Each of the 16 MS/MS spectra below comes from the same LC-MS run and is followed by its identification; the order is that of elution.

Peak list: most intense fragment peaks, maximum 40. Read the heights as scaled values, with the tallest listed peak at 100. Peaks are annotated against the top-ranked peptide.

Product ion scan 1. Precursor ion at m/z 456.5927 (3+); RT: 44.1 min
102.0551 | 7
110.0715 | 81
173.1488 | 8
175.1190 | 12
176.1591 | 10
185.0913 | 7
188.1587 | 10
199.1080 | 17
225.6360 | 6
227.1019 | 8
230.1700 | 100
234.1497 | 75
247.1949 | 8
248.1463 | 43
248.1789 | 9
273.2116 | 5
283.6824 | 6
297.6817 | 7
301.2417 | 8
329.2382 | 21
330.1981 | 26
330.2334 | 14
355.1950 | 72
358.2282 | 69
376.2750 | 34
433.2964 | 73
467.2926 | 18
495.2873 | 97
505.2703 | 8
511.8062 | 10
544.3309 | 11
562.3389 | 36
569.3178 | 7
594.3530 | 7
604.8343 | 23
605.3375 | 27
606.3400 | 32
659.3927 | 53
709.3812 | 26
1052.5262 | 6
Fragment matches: 102.0551 imm(E), 110.0715 imm(H), 199.1080 internal PE-CO, 227.1019 internal PE, 230.1700 cleaved tag, 248.1463 b2^2+, 297.6817 b3^2+, 330.1981 y4^2+, 330.2334 a1, 355.1950 b4^2+, 358.2282 b1, 376.2750 y1, 433.2964 y2, 467.2926 a2, 495.2873 b2, 544.3309 y3-H2O, 562.3389 y3, 594.3530 b3, 659.3927 y4, 709.3812 b4
Top candidate: [TMT6plex]-QHVDPEGK[TMT6plex]
Probability: 0.99
Next best: n/a
Mods: a TMT 6/10/11-plex tag on the N-terminus and a TMT 6/10/11-plex tag on K8

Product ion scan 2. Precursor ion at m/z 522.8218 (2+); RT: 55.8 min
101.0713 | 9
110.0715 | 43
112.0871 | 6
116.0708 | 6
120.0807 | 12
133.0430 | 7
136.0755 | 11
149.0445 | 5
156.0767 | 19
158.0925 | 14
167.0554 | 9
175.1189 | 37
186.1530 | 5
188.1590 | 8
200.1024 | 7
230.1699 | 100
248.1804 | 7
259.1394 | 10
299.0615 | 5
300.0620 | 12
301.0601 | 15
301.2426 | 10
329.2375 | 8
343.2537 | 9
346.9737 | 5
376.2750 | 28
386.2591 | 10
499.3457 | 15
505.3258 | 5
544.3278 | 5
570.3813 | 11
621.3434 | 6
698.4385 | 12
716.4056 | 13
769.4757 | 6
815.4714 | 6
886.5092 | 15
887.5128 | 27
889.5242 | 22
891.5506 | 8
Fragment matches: 101.0713 imm(Q), 112.0871 imm(R-NH3), 158.0925 y1-NH3, 175.1189 y1, 230.1699 cleaved tag, 259.1394 y2-NH3, 301.2426 a1, 329.2375 b1, 386.2591 b2, 499.3457 b3, 570.3813 b4, 698.4385 b5, 716.4056 y7, 769.4757 b6
Top candidate: [TMT6plex]-VGLAQATR
Probability: 0.99
Next best: n/a
Mods: a TMT 6/10/11-plex tag on the N-terminus

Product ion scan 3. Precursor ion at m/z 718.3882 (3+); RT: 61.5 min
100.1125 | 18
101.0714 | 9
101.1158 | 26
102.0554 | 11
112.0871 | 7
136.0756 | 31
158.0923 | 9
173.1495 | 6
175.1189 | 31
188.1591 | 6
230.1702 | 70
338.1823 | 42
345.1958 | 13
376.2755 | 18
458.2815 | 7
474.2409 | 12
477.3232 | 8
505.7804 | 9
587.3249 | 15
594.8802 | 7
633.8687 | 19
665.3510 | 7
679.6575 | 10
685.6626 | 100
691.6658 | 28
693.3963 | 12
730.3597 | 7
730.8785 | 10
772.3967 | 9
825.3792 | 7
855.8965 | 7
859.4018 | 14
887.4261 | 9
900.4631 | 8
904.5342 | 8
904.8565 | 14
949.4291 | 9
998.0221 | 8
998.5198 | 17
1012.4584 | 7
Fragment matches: 102.0554 imm(E), 230.1702 cleaved tag, 376.2755 y1, 474.2409 b2, 477.3232 y2, 633.8687 y7^2+, 693.3963 y4, 730.8785 b9^2+, 772.3967 b5, 887.4261 b6
Top candidate: [TMT6plex]-EDALNDTK[TMT6plex]DSETK[TMT6plex]
Probability: 0.85
Next best: n/a
Mods: a TMT 6/10/11-plex tag on the N-terminus, a TMT 6/10/11-plex tag on K8 and a TMT 6/10/11-plex tag on K13
Protein match: Clusterin (CLU, P25473)
Location: 82-94

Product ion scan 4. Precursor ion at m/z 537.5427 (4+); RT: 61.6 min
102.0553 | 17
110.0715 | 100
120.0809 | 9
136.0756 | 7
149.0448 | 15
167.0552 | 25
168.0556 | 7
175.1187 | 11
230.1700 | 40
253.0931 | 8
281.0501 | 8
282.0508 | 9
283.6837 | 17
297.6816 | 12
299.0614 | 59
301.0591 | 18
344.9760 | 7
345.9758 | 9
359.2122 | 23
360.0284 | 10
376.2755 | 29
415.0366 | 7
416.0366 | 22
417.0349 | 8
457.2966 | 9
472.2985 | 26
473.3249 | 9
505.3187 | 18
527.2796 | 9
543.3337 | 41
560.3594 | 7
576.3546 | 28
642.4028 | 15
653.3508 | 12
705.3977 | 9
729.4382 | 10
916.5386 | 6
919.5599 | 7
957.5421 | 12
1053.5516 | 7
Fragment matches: 102.0553 imm(E), 110.0715 imm(H), 230.1700 cleaved tag, 253.0931 internal DH, 359.2122 b1, 376.2755 y1, 472.2985 b2, 505.3187 y2, 527.2796 y7^2+, 543.3337 b3, 576.3546 y3, 642.4028 b4, 653.3508 b10^2+, 705.3977 y4, 729.4382 b5, 957.5421 b7, 1053.5516 y7
Top candidate: [TMT6plex]-EIAVSIDHPNHEAEK[TMT6plex]
Probability: 0.99
Next best: n/a
Mods: a TMT 6/10/11-plex tag on the N-terminus and a TMT 6/10/11-plex tag on K15
Protein match: SPARC (SPARCL1, A0A8P0PH25)
Location: 80-94

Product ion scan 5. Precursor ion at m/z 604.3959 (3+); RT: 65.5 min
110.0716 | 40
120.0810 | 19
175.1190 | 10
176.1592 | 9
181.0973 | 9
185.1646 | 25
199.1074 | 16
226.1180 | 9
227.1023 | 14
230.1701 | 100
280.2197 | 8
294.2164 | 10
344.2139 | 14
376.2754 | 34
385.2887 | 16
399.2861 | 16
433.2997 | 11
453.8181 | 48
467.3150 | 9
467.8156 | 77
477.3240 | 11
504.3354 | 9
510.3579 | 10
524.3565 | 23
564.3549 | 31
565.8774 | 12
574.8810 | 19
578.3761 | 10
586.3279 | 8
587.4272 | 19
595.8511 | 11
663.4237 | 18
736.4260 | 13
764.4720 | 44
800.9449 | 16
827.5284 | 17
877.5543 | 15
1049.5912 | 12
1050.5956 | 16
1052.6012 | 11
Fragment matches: 110.0716 imm(H), 230.1701 cleaved tag, 294.2164 b1^2+, 376.2754 y1, 399.2861 b3^2+, 467.8156 b4^2+, 477.3240 y2, 524.3565 b5^2+, 564.3549 y3, 565.8774 b6-H2O^2+, 574.8810 b6^2+, 587.4272 b1, 663.4237 y4, 764.4720 y5, 877.5543 y6
Top candidate: [TMT6plex]-K[TMT6plex]PLHITVSTK[TMT6plex]
Probability: 0.99
Next best: n/a
Mods: a TMT 6/10/11-plex tag on the N-terminus, a TMT 6/10/11-plex tag on K1 and a TMT 6/10/11-plex tag on K10
Protein match: Complement C3 (C3, A0A8C0NYP3)
Location: 466-475

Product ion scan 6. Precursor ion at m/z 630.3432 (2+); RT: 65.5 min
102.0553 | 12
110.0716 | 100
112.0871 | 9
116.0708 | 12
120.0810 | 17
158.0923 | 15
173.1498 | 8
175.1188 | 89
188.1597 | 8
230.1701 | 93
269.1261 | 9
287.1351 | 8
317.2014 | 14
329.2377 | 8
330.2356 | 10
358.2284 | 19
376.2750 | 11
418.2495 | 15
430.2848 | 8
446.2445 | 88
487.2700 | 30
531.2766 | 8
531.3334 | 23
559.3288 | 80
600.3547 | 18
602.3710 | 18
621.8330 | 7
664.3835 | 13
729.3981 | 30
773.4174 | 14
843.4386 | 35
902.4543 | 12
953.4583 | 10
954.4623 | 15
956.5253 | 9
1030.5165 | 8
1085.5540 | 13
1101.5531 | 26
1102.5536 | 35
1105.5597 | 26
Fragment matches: 102.0553 imm(E), 112.0871 imm(R-NH3), 158.0923 y1-NH3, 175.1188 y1, 230.1701 cleaved tag, 287.1351 y2-NH3, 330.2356 a1, 358.2284 b1, 487.2700 b2, 600.3547 b3, 621.8330 parent-NH3^2+, 729.3981 b4, 773.4174 y6, 843.4386 b5, 902.4543 y7, 956.5253 b6
Top candidate: [TMT6plex]-QELENLER
Probability: 0.99
Next best: n/a
Mods: a TMT 6/10/11-plex tag on the N-terminus

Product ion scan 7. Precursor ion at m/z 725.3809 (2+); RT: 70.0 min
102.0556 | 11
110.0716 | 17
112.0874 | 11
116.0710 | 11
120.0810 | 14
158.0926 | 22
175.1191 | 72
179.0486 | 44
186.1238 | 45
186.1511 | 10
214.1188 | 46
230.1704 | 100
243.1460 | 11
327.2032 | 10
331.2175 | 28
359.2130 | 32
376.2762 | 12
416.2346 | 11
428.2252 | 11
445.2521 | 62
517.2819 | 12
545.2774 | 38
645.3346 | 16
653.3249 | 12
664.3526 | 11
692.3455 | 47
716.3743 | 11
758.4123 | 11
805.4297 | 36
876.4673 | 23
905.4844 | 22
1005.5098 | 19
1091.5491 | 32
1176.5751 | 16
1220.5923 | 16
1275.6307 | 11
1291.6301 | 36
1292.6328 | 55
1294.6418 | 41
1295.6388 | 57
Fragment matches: 102.0556 imm(E), 112.0874 imm(R-NH3), 120.0810 imm(F), 158.0926 y1-NH3, 175.1191 y1, 214.1188 internal GGV, 230.1704 cleaved tag, 331.2175 a1, 359.2130 b1, 416.2346 b2, 428.2252 y5-NH3, 445.2521 y5, 517.2819 a3, 545.2774 b3, 645.3346 y7, 664.3526 a4, 692.3455 b4, 716.3743 parent-H2O^2+, 758.4123 y8, 805.4297 b5, 876.4673 b6, 905.4844 y9, 1005.5098 b7, 1091.5491 y11, 1176.5751 b10
Top candidate: [TMT6plex]-EGEFIAEGGGVR
Probability: 0.99
Next best: n/a
Mods: a TMT 6/10/11-plex tag on the N-terminus
Protein match: Fibrinogen alpha chain (FGA, P68213)
Location: 5-16

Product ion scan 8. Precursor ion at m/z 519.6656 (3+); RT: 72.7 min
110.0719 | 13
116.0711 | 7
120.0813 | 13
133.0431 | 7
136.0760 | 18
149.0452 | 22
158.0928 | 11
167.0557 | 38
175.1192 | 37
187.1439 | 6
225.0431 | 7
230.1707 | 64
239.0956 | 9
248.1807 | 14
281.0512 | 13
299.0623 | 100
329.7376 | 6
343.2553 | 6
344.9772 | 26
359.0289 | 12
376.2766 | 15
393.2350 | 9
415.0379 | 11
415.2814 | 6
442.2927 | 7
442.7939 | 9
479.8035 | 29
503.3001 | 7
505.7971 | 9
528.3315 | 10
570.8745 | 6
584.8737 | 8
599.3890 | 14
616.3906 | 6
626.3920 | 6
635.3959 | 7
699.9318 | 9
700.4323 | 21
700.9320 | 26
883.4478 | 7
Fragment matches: 158.0928 y1-NH3, 175.1192 y1, 230.1707 cleaved tag, 415.2814 b3^2+, 479.8035 b4^2+, 528.3315 b5^2+, 584.8737 b6^2+, 599.3890 y5, 626.3920 b7-H2O^2+, 635.3959 b7^2+
Top candidate: [TMT6plex]-EK[TMT6plex]LEPITLR
Probability: 0.99
Next best: n/a
Mods: a TMT 6/10/11-plex tag on the N-terminus and a TMT 6/10/11-plex tag on K2
Protein match: Neuronal cell adhesion molecule (NRCAM, A0A8C0PIQ8)
Location: 150-158

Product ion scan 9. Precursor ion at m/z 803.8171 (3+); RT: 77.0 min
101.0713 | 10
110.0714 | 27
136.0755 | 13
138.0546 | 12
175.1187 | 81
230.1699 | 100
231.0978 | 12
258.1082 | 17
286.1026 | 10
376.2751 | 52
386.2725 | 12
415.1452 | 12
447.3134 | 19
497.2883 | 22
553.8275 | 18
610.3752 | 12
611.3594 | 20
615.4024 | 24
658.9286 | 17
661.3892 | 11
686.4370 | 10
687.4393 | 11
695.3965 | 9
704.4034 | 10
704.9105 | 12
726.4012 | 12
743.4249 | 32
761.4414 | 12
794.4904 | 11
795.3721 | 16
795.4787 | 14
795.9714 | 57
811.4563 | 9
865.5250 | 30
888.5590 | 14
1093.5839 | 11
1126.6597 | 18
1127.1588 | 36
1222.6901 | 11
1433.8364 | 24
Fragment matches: 230.1699 cleaved tag, 376.2751 y1, 447.3134 y2, 658.9286 b6^2+, 761.4414 y9^2+, 888.5590 b4, 1093.5839 y7
Top candidate: [TMT6plex]-K[TMT6plex]SVDK[TMT6plex]APEC[Carbamidomethyl]FLAK[TMT6plex]
Probability: 0.90
Next best: n/a
Mods: a TMT 6/10/11-plex tag on the N-terminus, a TMT 6/10/11-plex tag on K1, a TMT 6/10/11-plex tag on K5, carbamidomethylation on C9 and a TMT 6/10/11-plex tag on K13

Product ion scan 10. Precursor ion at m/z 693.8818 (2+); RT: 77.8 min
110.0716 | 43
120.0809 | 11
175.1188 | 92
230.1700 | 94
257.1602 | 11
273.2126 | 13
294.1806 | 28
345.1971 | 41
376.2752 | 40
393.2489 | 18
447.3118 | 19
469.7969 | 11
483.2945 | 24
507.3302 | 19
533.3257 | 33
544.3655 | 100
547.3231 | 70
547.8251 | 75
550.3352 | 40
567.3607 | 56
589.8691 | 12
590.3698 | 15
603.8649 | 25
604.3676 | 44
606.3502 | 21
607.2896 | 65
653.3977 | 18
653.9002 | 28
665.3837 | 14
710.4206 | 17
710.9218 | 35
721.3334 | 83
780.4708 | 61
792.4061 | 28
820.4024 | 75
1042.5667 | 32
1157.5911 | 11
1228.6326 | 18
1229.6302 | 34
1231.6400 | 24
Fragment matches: 120.0809 imm(F), 175.1188 y1, 230.1700 cleaved tag, 257.1602 y2-NH3, 294.1806 internal VPP, 345.1971 b1, 393.2489 internal VPPV, 550.3352 y5-NH3, 567.3607 y5, 607.2896 b3, 721.3334 b4, 780.4708 y7, 792.4061 a5, 820.4024 b5, 1042.5667 y9
Top candidate: [TMT6plex]-DFDNVPPVVR
Probability: 0.99
Next best: n/a
Mods: a TMT 6/10/11-plex tag on the N-terminus
Protein match: Complement C3 (C3, A0A8C0NYP3)
Location: 1295-1304

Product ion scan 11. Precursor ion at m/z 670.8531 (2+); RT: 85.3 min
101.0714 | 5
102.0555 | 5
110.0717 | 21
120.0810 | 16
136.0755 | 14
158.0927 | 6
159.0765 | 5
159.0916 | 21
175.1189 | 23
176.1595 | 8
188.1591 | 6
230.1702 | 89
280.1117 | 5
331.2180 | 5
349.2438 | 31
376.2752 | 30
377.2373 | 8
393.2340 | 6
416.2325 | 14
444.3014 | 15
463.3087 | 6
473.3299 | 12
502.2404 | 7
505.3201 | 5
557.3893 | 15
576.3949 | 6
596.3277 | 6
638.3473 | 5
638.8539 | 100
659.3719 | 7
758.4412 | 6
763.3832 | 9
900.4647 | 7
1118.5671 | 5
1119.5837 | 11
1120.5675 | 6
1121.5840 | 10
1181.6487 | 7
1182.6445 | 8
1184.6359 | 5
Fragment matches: 101.0714 imm(Q), 120.0810 imm(F), 158.0927 y1-NH3, 159.0916 imm(W), 175.1189 y1, 230.1702 cleaved tag, 349.2438 a1, 377.2373 b1, 502.2404 y4-NH3, 638.8539 parent-CH4SO^2+, 659.3719 b4-CH4SO, 758.4412 b5-CH4SO, 900.4647 y8-CH4SO
Top candidate: [TMT6plex]-FM[Oxidation]QAVTGWR
Probability: 0.90
Next best: n/a
Mods: a TMT 6/10/11-plex tag on the N-terminus and oxidation on M2
Protein match: Angiotensinogen (AGT, A0A8C0NFU3)
Location: 307-315

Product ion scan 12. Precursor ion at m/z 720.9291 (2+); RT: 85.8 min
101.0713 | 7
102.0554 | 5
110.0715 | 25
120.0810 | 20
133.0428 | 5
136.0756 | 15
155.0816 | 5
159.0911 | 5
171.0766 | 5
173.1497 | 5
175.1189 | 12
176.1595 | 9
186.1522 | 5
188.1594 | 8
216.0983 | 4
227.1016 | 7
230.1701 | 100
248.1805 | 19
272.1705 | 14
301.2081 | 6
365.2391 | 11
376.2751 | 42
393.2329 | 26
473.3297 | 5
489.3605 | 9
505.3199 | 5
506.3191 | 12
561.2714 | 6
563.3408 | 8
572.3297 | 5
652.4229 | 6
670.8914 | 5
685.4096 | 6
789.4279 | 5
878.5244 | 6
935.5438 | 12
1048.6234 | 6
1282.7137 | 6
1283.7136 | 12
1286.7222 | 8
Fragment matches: 102.0554 imm(E), 136.0756 imm(Y), 230.1701 cleaved tag, 365.2391 a1, 376.2751 y1, 393.2329 b1, 489.3605 y2, 506.3191 b2, 563.3408 b3, 652.4229 y3, 789.4279 b5, 878.5244 y5, 935.5438 y6, 1048.6234 y7
Top candidate: [TMT6plex]-YLGPEYLK[TMT6plex]
Probability: 0.99
Next best: n/a
Mods: a TMT 6/10/11-plex tag on the N-terminus and a TMT 6/10/11-plex tag on K8

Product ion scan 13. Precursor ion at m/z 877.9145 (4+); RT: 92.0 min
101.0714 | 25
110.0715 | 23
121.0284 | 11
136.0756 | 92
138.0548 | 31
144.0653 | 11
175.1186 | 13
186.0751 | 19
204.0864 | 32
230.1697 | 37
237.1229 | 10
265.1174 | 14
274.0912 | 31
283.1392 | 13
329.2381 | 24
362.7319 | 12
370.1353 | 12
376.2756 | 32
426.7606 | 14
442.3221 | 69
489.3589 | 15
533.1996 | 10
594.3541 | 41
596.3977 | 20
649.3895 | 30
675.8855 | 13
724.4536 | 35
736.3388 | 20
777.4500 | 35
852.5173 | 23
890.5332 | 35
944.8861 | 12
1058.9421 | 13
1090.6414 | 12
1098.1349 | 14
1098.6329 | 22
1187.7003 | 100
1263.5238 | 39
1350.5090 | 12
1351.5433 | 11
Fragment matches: 101.0714 imm(Q), 110.0715 imm(H), 136.0756 imm(Y), 175.1186 y1, 230.1697 cleaved tag, 283.1392 internal PGQ, 329.2381 b1, 442.3221 b2, 596.3977 b4, 724.4536 b5, 736.3388 y6, 852.5173 b6, 944.8861 y17^2+, 1058.9421 y19^2+, 1263.5238 y11
Top candidate: [TMT6plex]-VLPGQQYTYILDASQDHSPGEEDSNC[Carbamidomethyl]VTR
Probability: 0.90
Next best: n/a
Mods: a TMT 6/10/11-plex tag on the N-terminus and carbamidomethylation on C26

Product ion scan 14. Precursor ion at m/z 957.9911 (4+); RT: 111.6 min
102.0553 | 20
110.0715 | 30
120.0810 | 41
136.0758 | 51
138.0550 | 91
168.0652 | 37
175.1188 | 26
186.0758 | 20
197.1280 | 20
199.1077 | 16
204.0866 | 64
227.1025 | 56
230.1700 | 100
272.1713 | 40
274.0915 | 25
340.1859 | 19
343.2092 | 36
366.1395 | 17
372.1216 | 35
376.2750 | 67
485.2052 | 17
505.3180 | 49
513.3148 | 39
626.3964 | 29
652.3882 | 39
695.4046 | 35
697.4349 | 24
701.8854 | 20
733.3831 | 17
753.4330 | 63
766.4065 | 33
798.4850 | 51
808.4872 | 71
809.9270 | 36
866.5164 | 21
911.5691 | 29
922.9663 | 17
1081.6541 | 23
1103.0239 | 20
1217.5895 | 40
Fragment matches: 102.0553 imm(E), 110.0715 imm(H), 175.1188 y1, 230.1700 cleaved tag, 272.1713 y2, 343.2092 y3, 513.3148 y5, 626.3964 y6, 695.4046 b4, 697.4349 y7, 701.8854 b13^2+, 766.4065 b14^2+, 798.4850 y8, 808.4872 b5, 809.9270 b15^2+, 911.5691 y9, 922.9663 b17^2+, 1103.0239 b21^2+
Top candidate: [TMT6plex]-SQLHLPGPAGSGAESPEASSDLGEDEGLLTALGLAPR
Probability: 0.90
Next best: n/a
Mods: a TMT 6/10/11-plex tag on the N-terminus

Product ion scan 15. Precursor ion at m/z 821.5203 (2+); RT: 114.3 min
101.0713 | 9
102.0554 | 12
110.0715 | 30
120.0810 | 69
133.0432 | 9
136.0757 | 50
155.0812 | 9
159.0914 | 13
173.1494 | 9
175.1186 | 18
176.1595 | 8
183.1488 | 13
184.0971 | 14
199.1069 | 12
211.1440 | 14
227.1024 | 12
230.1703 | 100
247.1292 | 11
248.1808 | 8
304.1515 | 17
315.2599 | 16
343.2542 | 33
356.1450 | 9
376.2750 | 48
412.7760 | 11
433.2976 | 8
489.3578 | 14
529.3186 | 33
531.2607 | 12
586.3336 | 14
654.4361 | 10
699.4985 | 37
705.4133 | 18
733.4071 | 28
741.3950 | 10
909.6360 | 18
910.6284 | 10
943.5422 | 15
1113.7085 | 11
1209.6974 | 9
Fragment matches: 120.0810 imm(F), 183.1488 internal PL-CO, 211.1440 internal PL, 230.1703 cleaved tag, 315.2599 a1, 343.2542 b1, 376.2750 y1, 489.3578 y2, 529.3186 b3, 586.3336 b4, 699.4985 y4, 705.4133 a5, 733.4071 b5, 909.6360 y6, 943.5422 b7, 1113.7085 y8
Top candidate: [TMT6plex]-LADGFPLPLLK[TMT6plex]
Probability: 0.99
Next best: n/a
Mods: a TMT 6/10/11-plex tag on the N-terminus and a TMT 6/10/11-plex tag on K11
Protein match: Lipopolysaccharide-binding protein (LBP, A0A8C0T6S1)
Location: 444-454

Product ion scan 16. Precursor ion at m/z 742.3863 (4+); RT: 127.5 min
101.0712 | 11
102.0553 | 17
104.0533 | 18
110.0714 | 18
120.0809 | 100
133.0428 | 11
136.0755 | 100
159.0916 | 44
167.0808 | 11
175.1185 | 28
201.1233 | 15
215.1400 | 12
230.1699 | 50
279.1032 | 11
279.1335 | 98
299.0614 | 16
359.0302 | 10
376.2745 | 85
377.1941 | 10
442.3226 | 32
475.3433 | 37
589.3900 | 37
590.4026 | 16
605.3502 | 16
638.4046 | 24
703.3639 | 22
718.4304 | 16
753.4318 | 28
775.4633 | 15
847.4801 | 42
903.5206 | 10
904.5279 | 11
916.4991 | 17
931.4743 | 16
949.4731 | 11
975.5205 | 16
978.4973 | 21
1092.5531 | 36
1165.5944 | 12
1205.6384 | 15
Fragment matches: 101.0712 imm(Q), 102.0553 imm(E), 120.0809 imm(F), 133.0428 imm(C(cam)), 136.0755 imm(Y), 159.0916 imm(W), 230.1699 cleaved tag, 376.2745 y1, 442.3226 b2, 475.3433 y2, 589.3900 b3, 638.4046 y3, 753.4318 y4, 775.4633 b4, 903.5206 b5, 916.4991 y5
Top candidate: [TMT6plex]-LVFWQFDLEPSEGC[Carbamidomethyl]LYDYVK[TMT6plex]
Probability: 0.90
Next best: n/a
Mods: a TMT 6/10/11-plex tag on the N-terminus, carbamidomethylation on C14 and a TMT 6/10/11-plex tag on K20

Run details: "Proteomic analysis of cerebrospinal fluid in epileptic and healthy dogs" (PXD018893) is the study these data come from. The sample originates from Canis lupus familiaris. Cerebrospinal fluid proteomes of healthy dogs, dogs with idiopathic epilepsy with or without antiepileptic medication, and dogs with seizures due to structural brain abnormalities were compared. Individual samples were TMT-labelled and multiplexed with a pooled internal standard. Experimental condition: material: cerebrospinal fluid. Protein digestion was performed with trypsin. The instrument in this experiment was Q Exactive Plus.